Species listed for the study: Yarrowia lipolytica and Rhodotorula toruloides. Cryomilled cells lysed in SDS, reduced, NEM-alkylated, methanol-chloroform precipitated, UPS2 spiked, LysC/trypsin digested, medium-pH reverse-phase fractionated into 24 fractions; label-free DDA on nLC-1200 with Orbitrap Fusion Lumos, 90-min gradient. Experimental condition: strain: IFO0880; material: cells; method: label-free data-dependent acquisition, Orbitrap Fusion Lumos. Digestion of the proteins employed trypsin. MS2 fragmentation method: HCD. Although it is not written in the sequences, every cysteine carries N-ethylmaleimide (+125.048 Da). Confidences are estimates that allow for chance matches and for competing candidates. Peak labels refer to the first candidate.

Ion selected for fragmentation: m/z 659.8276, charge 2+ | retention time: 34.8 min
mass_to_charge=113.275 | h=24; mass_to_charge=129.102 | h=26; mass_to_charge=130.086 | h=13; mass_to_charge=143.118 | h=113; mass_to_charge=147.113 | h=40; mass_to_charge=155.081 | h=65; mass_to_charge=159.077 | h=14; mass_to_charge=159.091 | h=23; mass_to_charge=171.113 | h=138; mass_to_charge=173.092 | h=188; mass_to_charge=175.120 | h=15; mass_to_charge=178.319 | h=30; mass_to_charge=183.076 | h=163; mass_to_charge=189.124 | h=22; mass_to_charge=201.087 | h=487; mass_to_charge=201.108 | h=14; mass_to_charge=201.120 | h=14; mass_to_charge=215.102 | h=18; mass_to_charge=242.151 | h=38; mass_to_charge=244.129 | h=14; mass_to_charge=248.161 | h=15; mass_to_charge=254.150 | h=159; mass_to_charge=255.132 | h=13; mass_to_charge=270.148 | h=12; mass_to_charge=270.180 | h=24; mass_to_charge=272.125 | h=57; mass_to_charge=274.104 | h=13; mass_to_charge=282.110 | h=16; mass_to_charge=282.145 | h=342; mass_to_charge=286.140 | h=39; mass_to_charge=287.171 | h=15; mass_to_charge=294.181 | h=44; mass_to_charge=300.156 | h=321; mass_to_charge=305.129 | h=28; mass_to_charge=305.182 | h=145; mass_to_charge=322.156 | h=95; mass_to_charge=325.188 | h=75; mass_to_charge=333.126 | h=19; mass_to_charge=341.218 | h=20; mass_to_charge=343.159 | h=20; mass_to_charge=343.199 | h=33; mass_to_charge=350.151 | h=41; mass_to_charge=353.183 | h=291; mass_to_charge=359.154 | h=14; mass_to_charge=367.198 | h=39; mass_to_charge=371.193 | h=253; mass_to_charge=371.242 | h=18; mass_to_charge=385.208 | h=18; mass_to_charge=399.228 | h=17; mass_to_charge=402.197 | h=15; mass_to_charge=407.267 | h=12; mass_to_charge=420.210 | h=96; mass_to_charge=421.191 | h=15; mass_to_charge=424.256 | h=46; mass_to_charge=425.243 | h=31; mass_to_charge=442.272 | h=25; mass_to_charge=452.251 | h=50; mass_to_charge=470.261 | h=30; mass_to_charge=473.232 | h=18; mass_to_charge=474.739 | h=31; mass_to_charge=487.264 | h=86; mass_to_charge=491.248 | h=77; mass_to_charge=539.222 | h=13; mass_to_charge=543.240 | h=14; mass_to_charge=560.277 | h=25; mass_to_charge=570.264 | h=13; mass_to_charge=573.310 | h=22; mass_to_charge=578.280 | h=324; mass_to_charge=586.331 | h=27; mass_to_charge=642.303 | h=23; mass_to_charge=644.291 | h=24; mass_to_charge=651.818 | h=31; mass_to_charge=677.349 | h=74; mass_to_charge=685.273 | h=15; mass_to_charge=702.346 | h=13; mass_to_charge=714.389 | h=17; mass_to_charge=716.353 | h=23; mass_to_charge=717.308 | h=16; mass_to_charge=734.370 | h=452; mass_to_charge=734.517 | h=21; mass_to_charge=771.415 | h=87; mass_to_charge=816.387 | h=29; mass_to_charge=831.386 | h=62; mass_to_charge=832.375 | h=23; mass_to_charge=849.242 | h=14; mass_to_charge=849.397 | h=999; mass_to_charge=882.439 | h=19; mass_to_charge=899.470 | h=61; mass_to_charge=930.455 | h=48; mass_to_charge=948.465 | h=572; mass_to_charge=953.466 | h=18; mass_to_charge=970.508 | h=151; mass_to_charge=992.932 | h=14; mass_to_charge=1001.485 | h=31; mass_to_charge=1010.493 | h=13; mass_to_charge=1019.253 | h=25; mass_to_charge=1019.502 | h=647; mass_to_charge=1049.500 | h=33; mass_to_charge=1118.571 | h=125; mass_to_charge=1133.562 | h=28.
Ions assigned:
129.102	y(1)-H2O
130.086	y(1)-NH3
143.118	int(AV-CO)
147.113	y(1)
159.077	int(SA)
171.113	int(AV)
173.092	a(2)
183.076	b(2)-H2O
201.087	b(2)
215.102	int(VD)
242.151	int(AVA)
244.129	int(GVS)
248.161	y(2)
270.180	int(VAV)
272.125	int(VDG)
274.104	int(SAD)
282.145	b(3)-H2O
286.140	int(AVD)
287.171	y(3)-H2O
300.156	b(3)
305.182	y(3)
341.218	int(AVAV)
343.159	int(AVDG)
343.199	a(4)
353.183	b(4)-H2O
359.154	int(DGVS)
371.193	b(4)
385.208	int(VAVD)
402.197	y(4)-H2O
420.210	y(4)
452.251	b(5)-H2O
470.261	b(5)
473.232	y(5)-H2O
474.739	y(10)(2+)
491.248	y(5)
578.280	y(6)
677.349	y(7)
716.353	y(8)-H2O
734.370	y(8)
831.386	y(9)-H2O
832.375	y(9)-NH3
849.397	y(9)
930.455	y(10)-H2O
948.465	y(10)
1001.485	y(11)-H2O
1019.502	y(11)
1118.571	y(12)
ID: EAVAVDGVSADGTK
P(correct): 0.99
Error: -0.4 ppm
Intensity explained: 79%
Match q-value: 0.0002
Neutral mass: 1317.641 Da
Stretches of unproven order: E1-A2
Probable second peptide in the scan: WYAQGQVPAGSR (2+, m/z 660.33): y(1) 175.120, b(2) 350.151, b(3) 421.191, y(5) 487.264, y(6) 586.331, y(7) 714.389, y(8) 771.415, y(9) 899.470, y(10) 970.508